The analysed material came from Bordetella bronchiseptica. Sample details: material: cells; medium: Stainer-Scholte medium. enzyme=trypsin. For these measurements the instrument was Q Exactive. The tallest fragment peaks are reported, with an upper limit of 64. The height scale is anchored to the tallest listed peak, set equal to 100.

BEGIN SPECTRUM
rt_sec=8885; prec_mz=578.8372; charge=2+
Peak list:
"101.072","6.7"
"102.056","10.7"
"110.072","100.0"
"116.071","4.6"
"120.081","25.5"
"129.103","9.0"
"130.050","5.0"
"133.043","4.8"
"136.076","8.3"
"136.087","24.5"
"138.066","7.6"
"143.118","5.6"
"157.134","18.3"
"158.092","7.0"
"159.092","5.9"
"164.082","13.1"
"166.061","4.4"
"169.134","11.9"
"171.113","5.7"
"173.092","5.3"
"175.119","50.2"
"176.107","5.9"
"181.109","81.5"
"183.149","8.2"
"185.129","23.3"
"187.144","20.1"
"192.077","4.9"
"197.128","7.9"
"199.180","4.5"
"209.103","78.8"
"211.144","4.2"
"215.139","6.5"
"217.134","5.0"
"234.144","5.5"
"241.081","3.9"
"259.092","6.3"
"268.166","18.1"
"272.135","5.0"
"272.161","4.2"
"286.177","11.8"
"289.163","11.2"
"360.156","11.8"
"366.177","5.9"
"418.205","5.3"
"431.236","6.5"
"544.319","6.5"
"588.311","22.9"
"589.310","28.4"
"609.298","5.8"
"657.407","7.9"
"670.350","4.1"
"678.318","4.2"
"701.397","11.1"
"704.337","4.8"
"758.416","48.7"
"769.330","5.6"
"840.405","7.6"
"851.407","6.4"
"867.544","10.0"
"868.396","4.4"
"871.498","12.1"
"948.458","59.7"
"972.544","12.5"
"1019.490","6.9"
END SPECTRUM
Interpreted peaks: {"y1": 175.119, "y2": 289.163, "y3": 418.205, "y5": 588.311, "y6": 701.397, "y7": 758.416, "y8": 871.498, "y9": 972.544, "b2": 185.129, "b3": 286.177, "y1-NH3": 158.092, "y2-NH3": 272.135, "b3-H2O": 268.166, "a2": 157.134, "int. TLG": 272.161, "imm(E)": 102.056}
Likeliest peptide: LATLGLGLENR (99%)
Elemental formula: C50H89N15O16
Backbone bonds with an ion: 8 of 10
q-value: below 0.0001
Order taken from the database: L1-A2, G7-L8
Likely also present: RPEPEC(+57.02)VPLLLGQAR, charge 3, m/z 578.98; its peaks: y4 431.236, y5 544.319, b5 609.298, y6 657.407, b6 769.330, y8 867.544, b7 868.396